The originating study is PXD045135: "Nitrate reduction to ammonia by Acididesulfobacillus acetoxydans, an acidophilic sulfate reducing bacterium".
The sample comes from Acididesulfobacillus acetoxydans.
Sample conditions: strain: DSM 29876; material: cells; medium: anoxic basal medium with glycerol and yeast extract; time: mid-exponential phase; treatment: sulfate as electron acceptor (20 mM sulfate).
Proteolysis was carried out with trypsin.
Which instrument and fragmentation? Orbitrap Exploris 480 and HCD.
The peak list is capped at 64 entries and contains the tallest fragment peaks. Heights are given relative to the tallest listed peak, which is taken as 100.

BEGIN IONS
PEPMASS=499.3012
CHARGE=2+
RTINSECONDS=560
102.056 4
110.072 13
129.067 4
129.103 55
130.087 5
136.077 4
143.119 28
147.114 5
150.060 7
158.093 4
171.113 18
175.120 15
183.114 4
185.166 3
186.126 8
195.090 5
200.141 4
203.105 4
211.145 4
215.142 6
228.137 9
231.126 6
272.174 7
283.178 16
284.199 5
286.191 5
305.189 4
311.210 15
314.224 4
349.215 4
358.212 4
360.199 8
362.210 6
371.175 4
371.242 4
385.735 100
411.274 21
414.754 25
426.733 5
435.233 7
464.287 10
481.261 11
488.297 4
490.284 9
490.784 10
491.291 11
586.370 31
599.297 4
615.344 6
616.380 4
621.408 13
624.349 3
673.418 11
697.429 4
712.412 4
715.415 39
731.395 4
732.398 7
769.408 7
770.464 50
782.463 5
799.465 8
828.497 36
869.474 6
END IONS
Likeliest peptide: AGVPGKKPLM, 0.99
Theoretical neutral mass: 996.5790 Da | Precursor mass error: +8.8 ppm | Share of listed intensity explained: 35% | Bonds covered: 7 of 9 | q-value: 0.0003 | Protein match: Ribosomal RNA small subunit methyltransferase G (rsmG, A0A8S0Y1Q6) | Observed mass: 996.588 Da
Annotated peaks: 129.067 b2 | 150.060 y1 | 200.141 a3 | 228.137 b3 | 283.178 int PGK | 314.224 int GKK | 360.199 y3 | 385.735 y7 2+ | 411.274 int PGKK | 488.297 y4 | 490.284 prec-H2O 2+ | 490.784 prec-NH3 2+ | 616.380 y5 | 673.418 y6 | 770.464 y7